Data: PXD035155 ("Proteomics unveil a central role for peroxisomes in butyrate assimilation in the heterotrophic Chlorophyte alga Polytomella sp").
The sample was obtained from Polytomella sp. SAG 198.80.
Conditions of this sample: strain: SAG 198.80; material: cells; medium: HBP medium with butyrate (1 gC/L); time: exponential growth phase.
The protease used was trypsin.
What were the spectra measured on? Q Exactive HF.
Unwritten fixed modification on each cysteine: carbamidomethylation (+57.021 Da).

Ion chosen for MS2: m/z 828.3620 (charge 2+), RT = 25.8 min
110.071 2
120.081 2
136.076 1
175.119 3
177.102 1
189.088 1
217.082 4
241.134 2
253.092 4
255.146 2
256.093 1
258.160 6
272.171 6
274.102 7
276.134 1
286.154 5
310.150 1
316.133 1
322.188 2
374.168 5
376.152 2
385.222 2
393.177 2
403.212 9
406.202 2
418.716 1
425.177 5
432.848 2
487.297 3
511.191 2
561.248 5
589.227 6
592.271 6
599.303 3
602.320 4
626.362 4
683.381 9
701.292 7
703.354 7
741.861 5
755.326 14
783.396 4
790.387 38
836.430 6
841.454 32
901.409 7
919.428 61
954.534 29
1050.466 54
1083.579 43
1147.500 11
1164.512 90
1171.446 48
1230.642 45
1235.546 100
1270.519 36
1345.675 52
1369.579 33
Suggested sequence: SEGFANMESSNVMPR
Confidence in the match: very strong
Other candidates: none
Modified residues: none; Formula: C67H106N20O25S2; Error: +0.9 ppm; Share of listed intensity explained: 46%; Bonds covered: 11 of 14; Source protein: Attractin/MKLN-like beta-propeller domain-containing protein (PPAR00522_LOCUS9740, A0A7S0UVS6); Residues: 10-24
Matched peaks:
m/z 120.08: imm. F
m/z 175.12: y1
m/z 189.09: a2
m/z 217.08: b2
m/z 255.15: y2-17
m/z 256.09: b3-18
m/z 272.17: y2
m/z 274.10: b3
m/z 276.13: int(GFA)
m/z 403.21: y3
m/z 589.23: b6-17
m/z 703.35: y6
m/z 790.39: y7
m/z 919.43: y8
m/z 1050.47: y9
m/z 1164.51: y10
m/z 1235.55: y11